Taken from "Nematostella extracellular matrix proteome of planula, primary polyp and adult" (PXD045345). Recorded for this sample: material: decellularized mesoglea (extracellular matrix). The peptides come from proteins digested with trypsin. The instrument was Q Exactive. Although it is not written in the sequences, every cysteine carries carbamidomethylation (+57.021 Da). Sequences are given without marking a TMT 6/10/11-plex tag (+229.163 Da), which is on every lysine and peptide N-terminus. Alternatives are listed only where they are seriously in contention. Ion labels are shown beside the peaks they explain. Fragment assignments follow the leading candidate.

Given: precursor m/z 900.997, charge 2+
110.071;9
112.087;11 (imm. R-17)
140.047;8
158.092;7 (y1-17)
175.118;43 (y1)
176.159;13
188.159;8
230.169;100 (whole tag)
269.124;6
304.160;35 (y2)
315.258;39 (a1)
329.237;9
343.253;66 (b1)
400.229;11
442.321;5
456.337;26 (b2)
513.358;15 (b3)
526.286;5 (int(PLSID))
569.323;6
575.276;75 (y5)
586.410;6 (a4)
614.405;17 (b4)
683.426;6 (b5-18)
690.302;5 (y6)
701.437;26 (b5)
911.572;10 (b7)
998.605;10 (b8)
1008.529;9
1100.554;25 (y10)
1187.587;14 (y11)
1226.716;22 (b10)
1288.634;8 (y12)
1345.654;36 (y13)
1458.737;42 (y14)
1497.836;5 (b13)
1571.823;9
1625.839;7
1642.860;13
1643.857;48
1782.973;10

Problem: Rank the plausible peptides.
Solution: {"ILGTSPLSIDAAEER": "99%"}